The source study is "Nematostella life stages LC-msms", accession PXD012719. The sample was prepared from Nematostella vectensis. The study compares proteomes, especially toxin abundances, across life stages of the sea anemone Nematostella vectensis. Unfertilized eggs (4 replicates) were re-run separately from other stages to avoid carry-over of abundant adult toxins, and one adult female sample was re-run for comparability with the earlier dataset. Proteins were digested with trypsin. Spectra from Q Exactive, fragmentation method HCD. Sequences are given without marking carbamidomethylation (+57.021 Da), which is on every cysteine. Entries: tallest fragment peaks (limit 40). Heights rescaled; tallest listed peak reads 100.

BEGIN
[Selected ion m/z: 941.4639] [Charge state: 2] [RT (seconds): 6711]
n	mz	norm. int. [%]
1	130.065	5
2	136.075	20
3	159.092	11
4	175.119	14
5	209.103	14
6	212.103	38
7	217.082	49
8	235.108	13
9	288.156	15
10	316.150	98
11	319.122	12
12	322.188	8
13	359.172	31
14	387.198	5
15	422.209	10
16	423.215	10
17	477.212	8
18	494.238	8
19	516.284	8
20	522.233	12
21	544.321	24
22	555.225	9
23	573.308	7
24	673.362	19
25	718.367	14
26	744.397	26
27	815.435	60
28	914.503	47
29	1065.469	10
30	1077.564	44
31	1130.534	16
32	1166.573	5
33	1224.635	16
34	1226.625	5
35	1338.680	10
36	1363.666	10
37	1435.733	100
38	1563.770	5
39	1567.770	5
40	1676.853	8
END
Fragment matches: 136.075 [imm(Y)], 175.119 [y1+], 212.103 [int. PN], 217.082 [b2+], 288.156 [a3+], 316.150 [b3+], 359.172 [int. PNF], 522.233 [int. PNFY], 544.321 [y5+], 673.362 [y6+], 718.367 [y13++], 744.397 [y7+], 815.435 [y8+], 914.503 [y9+], 1077.564 [y10+], 1224.635 [y11+], 1338.680 [y12+], 1435.733 [y13+]
Best hit: TDVMPNFYVAAEGLQAR, probability 0.99
Theoretical neutral mass: 1880.9091 Da; Error: +2.2 ppm; Organism: Nematostella vectensis; Observed mass: 1880.913 Da